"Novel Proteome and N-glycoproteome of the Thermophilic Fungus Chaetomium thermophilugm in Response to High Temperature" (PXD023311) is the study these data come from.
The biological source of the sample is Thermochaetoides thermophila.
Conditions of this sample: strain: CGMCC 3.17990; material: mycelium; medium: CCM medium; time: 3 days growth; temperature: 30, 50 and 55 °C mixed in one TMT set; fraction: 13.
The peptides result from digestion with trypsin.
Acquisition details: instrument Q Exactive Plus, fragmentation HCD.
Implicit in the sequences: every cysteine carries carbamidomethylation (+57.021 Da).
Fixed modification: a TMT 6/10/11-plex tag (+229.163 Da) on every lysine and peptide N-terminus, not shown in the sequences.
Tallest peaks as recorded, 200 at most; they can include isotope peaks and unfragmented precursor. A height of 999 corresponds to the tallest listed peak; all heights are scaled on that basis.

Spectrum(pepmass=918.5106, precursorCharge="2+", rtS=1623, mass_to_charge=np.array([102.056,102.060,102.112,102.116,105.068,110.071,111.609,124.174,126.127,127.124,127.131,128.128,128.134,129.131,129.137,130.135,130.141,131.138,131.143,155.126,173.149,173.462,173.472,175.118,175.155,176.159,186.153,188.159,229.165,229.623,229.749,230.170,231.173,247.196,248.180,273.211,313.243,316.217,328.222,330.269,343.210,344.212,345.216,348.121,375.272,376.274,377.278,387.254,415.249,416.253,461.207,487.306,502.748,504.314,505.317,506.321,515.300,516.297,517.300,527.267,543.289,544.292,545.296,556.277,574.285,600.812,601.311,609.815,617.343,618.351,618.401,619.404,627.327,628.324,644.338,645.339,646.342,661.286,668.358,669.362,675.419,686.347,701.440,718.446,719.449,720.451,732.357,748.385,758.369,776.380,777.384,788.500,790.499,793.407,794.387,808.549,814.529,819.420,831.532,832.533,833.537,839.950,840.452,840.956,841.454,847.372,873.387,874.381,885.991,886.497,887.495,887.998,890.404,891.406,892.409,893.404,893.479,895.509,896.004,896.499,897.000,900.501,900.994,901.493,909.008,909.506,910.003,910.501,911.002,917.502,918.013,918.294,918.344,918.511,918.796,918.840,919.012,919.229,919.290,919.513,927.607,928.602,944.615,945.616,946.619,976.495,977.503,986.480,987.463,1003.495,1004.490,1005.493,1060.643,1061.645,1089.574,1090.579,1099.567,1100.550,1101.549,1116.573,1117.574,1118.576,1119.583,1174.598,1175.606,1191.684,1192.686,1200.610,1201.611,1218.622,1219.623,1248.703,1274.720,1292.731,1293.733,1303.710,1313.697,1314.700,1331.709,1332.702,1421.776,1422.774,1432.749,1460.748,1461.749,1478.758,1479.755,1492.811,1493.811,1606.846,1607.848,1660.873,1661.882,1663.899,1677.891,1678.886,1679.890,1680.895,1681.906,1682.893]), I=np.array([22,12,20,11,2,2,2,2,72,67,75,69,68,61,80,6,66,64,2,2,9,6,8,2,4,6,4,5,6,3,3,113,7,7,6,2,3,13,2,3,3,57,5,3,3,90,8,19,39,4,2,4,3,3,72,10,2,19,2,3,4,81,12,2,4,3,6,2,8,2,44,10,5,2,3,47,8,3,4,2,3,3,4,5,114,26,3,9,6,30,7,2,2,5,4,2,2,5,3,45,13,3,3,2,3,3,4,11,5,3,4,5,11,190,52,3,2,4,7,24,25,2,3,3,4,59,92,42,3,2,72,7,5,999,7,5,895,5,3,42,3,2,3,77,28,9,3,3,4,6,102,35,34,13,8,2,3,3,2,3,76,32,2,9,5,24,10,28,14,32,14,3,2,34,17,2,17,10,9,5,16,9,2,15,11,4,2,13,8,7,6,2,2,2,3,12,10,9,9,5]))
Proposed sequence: NAETMDLITIEK - 99%
Modified residues: only the fixed ones
Chemical formula: C74[13C]8H140N16[15N]2O26S
Mass error: -2.7 ppm
Explained intensity: 90%
Bonds covered: 11 of 11
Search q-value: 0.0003
Taxon: Chaetomium thermophilum
Stretches of unproven order: none
What each peak is: imm. E at 102.056; reporter at 126.127; reporter at 127.124; reporter at 127.131; reporter at 128.128; reporter at 128.134; reporter at 129.131; reporter at 129.137; reporter at 130.135; reporter at 130.141; reporter at 131.138; reporter at 131.143; cleaved tag at 230.170; cleaved tag M+1 at 231.173; a1 at 316.217; internal LIT at 328.222; b1 at 344.212; b1 M+1 at 345.216; internal TMD at 348.121; y1 at 376.274; y1 M+1 at 377.278; a2 at 387.254; b2 at 415.249; b2 M+1 at 416.253; internal TMDL at 461.207; y2-H2O at 487.306; y2 at 505.317; y2 M+1 at 506.321; a3 at 516.297; a3 M+1 at 517.300; b3-NH3 at 527.267; b3 at 544.292; b3 M+1 at 545.296; a4 at 617.343; a4 M+1 at 618.351; y3 at 618.401; y3 M+1 at 619.404; b4-H2O at 627.327; b4 at 645.339; b4 M+1 at 646.342; y4-H2O at 701.440; y4 at 719.449; y4 M+1 at 720.451; a5 at 748.385; b5-H2O at 758.369; b5 at 776.380; b5 M+1 at 777.384; y5-H2O at 814.529; y5 at 832.533; y5 M+1 at 833.537; b6-H2O at 873.387; b6-NH3 at 874.381; b6 at 891.406; b6 M+1 at 892.409; precursor-H2O++ at 909.506; precursor-NH3++ at 910.003; precursor-NH3++ M+1 at 910.501; precursor-NH3++ M+2 at 911.002; precursor++ at 918.511; precursor++ M+1 at 919.012; precursor++ M+2 at 919.513; y6-H2O at 927.607; y6 at 945.616; y6 M+1 at 946.619; a7 at 976.495; a7 M+1 at 977.503; b7-H2O at 986.480; b7-NH3 at 987.463; b7 at 1004.490; b7 M+1 at 1005.493; y7 at 1060.643; y7 M+1 at 1061.645; a8 at 1089.574; a8 M+1 at 1090.579; b8-H2O at 1099.567; b8-NH3 at 1100.550; b8-NH3 M+1 at 1101.549; b8 at 1117.574; b8 M+1 at 1118.576; b8 M+2 at 1119.583; y8 at 1191.684; y8 M+1 at 1192.686; b9-H2O at 1200.610; b9-H2O M+1 at 1201.611; b9 at 1218.622; b9 M+1 at 1219.623; y9-H2O at 1274.720; y9 at 1292.731; y9 M+1 at 1293.733; a10 at 1303.710; b10-H2O at 1313.697; b10-H2O M+1 at 1314.700; b10 at 1331.709; b10 M+1 at 1332.702; y10 at 1421.776; y10 M+1 at 1422.774; a11 at 1432.749; b11 at 1460.748; b11 M+1 at 1461.749; y11 at 1492.811; y11 M+1 at 1493.811